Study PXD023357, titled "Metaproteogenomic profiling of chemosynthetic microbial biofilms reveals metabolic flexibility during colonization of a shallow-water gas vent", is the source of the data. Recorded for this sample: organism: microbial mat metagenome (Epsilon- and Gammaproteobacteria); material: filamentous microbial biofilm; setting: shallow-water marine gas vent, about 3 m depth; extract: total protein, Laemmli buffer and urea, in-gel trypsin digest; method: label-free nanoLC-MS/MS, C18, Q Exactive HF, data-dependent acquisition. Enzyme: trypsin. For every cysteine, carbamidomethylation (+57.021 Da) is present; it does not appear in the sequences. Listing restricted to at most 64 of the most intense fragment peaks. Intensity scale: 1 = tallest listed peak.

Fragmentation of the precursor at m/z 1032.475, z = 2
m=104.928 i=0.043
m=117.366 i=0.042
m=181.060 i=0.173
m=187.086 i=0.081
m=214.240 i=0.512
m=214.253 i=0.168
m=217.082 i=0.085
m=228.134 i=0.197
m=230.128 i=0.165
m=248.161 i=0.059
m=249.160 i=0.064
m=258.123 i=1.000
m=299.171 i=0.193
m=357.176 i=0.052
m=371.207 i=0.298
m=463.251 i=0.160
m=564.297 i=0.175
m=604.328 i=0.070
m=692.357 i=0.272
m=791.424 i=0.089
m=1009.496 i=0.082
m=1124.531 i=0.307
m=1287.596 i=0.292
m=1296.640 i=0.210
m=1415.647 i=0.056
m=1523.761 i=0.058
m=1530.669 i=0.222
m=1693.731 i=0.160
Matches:
1. AWIYDQYDSMVQTNTTK, 99%
Modified residues: none
Formula: C91H134N22O31S
Monoisotopic mass: 2062.9306 Da
Bonds covered: 12 of 16
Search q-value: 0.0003
Observed mass: 2062.935 Da
Residues the ladder does not order: A1-W2, S9-M10, N14-T15, T16-K17
Matched peaks: b2 at 258.123; y10 at 1124.531; b3 at 371.207; y11 at 1287.596; y6 at 692.357; y13 at 1530.669; internal VQ at 228.134; y5 at 564.297; a2 at 230.128; y14 at 1693.731; y4 at 463.251; y7 at 791.424; y9 at 1009.496; y2 at 248.161; y12 at 1415.647